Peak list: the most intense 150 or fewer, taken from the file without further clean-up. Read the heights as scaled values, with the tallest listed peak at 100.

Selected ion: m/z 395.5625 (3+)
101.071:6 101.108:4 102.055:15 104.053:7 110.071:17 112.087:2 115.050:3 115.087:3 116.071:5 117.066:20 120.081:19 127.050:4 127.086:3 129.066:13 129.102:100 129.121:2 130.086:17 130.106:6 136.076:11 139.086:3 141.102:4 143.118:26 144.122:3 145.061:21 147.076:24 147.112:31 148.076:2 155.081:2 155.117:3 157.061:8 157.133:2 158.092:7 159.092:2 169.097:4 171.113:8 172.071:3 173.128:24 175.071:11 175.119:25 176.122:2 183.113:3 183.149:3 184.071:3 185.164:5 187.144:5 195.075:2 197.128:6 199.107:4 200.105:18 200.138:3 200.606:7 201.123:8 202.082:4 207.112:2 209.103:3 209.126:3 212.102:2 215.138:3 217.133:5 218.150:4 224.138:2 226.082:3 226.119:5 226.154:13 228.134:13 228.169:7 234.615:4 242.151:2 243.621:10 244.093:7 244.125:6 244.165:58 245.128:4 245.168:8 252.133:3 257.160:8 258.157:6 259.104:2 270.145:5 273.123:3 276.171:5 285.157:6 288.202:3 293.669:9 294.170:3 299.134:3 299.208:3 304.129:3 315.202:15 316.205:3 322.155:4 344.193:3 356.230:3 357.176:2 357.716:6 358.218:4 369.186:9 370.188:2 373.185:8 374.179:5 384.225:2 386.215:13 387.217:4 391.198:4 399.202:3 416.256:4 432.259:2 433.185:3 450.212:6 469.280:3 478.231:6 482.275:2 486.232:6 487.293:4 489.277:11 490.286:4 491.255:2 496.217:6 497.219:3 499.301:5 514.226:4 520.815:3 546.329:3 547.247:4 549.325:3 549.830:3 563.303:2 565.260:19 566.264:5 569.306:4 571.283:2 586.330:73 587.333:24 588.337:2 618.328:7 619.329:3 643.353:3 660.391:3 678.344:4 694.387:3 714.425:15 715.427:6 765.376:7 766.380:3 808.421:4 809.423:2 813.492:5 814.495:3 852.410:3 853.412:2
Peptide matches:
1. SGGGLVKPGGSLR | high, 99%
Precursor error: -1.4 ppm | Share of listed intensity explained: 26% | Bonds covered: 11 of 12 | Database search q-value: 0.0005 | Precursor neutral mass: 1183.666 Da | Termini: one end was not made by the enzyme
What each peak is:
175.119  y1
288.202  y2
432.259  y4
489.277  y5
586.330  y6
293.669  y6²⁺
714.425  y7
357.716  y7²⁺
813.492  y8
520.815  y11²⁺
549.325  y12²⁺
145.061  b2
202.082  b3
259.104  b4
158.092  y1-NH3
569.306  y6-NH3
285.157  y6-NH3²⁺
127.050  b2-H2O
184.071  b3-H2O
117.066  a2
172.071  internal-GGG
212.102  internal-PGG
228.134  internal-GGL
299.134  internal-PGGS
101.108  imm K
112.087  imm R-NH3
176.122  y1 13C
294.170  y6²⁺ 13C
358.218  y7²⁺ 13C
549.830  y12²⁺ 13C
587.333  y6 13C
588.337  y6 13C2
715.427  y7 13C
814.495  y8 13C

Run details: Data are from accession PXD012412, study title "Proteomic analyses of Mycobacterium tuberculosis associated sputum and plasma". The study covers Mycobacterium tuberculosis and Homo sapiens. Recorded for this sample: extract: FASP tryptic digest. For digestion, trypsin was used. MS2 spectra: HCD, acquired on Q Exactive.